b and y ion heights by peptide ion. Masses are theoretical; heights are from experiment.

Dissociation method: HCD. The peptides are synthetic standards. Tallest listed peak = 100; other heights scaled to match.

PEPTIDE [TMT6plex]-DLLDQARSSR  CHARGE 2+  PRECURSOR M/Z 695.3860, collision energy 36
175.119 49 y(1)
262.151 6 y(2)
345.197 100 b(1)
349.183 16 y(3)
352.694 24 y(6)^2
458.281 35 b(2)
505.284 3 y(4)
521.298 14 b(7)^2
523.291 95 y(9)^2
571.365 21 b(3)
576.321 5 y(5)
608.330 35 b(9)^2
704.380 49 y(6)
814.451 16 b(5)
819.407 10 y(7)
885.488 10 b(6)
932.491 5 y(8)
1041.589 5 b(7)
1045.575 21 y(9)

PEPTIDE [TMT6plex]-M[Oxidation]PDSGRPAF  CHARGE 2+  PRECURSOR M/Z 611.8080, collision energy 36
166.086 3 y(1)
237.123 3 y(2)
334.176 26 y(3)
377.206 21 b(1)
423.709 3 y(8)^2
445.224 10 b(6)^2
474.258 1 b(2)
490.277 2 y(4)
529.269 3 b(8)^2
547.299 7 y(5)
589.285 12 b(3)
634.331 100 y(6)
676.317 3 b(4)
733.339 2 b(5)
749.358 4 y(7)
846.410 79 y(8)
986.493 3 b(7)

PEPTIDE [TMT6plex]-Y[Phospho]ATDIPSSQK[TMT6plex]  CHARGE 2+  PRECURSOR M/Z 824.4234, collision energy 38
376.276 27 y(1)
473.200 18 b(1)
504.334 8 y(2)
544.237 8 b(2)
591.366 10 y(3)
645.285 6 b(3)
678.398 7 y(4)
760.312 100 b(4)
775.451 96 y(5)
873.396 36 b(5)
888.535 32 y(6)
1003.562 4 y(7)
1104.610 7 y(8)
1175.647 7 y(9)

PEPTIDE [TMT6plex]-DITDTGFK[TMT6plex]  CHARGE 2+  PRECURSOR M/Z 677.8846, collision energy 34
345.197 57 b(1)
376.276 29 y(1)
458.281 28 b(2)
523.344 9 y(2)
559.329 15 b(3)
580.366 21 y(3)
674.356 100 b(4)
681.413 96 y(4)
775.404 12 b(5)
796.440 16 y(5)
832.425 10 b(6)
897.488 33 y(6)
979.493 11 b(7)
1010.572 20 y(7)

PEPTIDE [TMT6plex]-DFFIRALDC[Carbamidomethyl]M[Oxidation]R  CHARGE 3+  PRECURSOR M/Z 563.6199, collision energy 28
175.119 11 y(1)
322.154 1 y(2)
345.197 26 b(1)
355.652 2 y(5)^2
391.170 1 y(6)^2
454.763 25 b(5)^2
482.185 47 y(3)
490.282 4 b(6)^2
492.266 4 b(2)
546.824 6 b(7)^2
597.212 5 y(4)
604.337 100 b(8)^2
639.334 10 b(3)
672.831 12 y(10)^2
684.353 7 b(9)^2
710.296 2 y(5)
752.418 2 b(4)
757.870 7 b(10)^2
781.333 4 y(6)

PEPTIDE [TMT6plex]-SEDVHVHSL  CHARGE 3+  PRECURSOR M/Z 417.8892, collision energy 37
110.071 100 immonium H
132.102 12 y(1)
219.134 10 y(2)
296.664 5 y(5)^2
317.202 6 b(1)
346.198 3 y(6)^2
356.193 17 y(3)
399.203 20 b(5)^2
446.245 14 b(2)
448.737 4 b(6)^2
455.261 2 y(4)
517.267 1 b(7)^2
560.783 1 b(8)^2
561.272 85 b(3)
592.320 2 y(5)
660.340 36 b(4)
797.399 19 b(5)
896.468 6 b(6)

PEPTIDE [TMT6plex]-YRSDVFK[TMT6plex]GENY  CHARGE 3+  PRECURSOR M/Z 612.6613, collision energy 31
182.081 5 y(1)
275.171 5 b(2)^2
296.124 7 y(2)
318.687 3 b(3)^2
376.200 100 b(4)^2
425.735 5 b(5)^2
499.269 5 b(6)^2
677.898 7 b(7)^2
706.409 4 b(8)^2
722.375 3 y(10)^2
751.394 7 b(4)
770.930 7 b(9)^2
827.951 5 b(10)^2
839.446 29 y(5)
850.462 1 b(5)
986.514 8 y(6)
997.530 1 b(6)
1085.583 23 y(7)
1200.610 1 y(8)
1287.642 1 y(9)

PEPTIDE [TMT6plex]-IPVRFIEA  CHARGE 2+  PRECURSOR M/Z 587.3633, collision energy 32
219.098 4 y(2)
332.182 2 y(3)
343.254 100 b(1)
348.242 24 b(4)^2
416.240 1 y(7)^2
421.776 7 b(5)^2
478.318 10 b(6)^2
539.375 4 b(3)
542.839 44 b(7)^2
831.472 57 y(7)

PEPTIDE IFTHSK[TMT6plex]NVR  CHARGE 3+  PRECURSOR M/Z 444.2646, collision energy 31
175.119 12 y(1)
261.160 8 b(2)
362.207 1 b(3)
373.248 3 y(4)^2
388.230 1 y(3)
416.764 39 y(5)^2
485.293 43 y(6)^2
529.303 1 b(7)^2
535.817 100 y(7)^2
609.351 55 y(8)^2
832.520 2 y(5)